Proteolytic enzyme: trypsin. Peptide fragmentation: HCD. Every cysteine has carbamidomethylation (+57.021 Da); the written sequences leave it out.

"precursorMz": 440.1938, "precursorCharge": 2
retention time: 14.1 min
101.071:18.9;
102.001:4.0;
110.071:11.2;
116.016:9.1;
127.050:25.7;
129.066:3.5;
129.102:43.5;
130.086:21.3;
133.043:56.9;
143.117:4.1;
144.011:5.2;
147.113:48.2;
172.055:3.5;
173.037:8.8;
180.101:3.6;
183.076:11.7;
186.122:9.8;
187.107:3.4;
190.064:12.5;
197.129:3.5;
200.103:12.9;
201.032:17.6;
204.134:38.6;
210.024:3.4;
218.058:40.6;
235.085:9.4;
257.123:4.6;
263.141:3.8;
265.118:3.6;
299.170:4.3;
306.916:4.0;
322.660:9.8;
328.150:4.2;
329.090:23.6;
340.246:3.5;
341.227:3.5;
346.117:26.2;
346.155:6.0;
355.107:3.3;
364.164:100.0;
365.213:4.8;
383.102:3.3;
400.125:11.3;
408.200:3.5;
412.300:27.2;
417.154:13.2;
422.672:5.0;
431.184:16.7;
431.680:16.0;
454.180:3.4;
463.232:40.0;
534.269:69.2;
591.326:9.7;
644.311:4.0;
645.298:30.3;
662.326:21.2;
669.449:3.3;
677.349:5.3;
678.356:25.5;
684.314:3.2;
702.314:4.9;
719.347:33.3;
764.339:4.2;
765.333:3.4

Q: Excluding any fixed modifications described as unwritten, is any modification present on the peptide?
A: No, none.

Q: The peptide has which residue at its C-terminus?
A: K = lysine.

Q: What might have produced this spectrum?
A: CGQAVCGK, very high, 99%

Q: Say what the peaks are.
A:
101.071: imm. Q
129.102: y1-H2O
130.086: y1-NH3
133.043: a1
147.113: y1
186.122: y2-H2O
187.107: y2-NH3
190.064: a2
200.103: internal QA
204.134: y2
218.058: b2
257.123: internal GQA
299.170: internal QAV
329.090: b3-NH3
346.117: b3
346.155: y3-H2O
364.164: y3
400.125: b4-NH3
417.154: b4
431.184: precursor-H2O++
431.680: precursor-NH3++
463.232: y4
534.269: y5
645.298: y6-NH3
662.326: y6
719.347: y7

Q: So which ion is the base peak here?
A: m/z 364.164 represents y3, namely the last 3 residues (CGK), charge 1+.

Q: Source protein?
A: WD repeat and FYVE domain-containing protein 1 (WDFY1, Q8IWB7), residues 317 to 324.

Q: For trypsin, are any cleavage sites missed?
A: Zero.

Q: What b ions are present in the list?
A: b2, b3 and b4.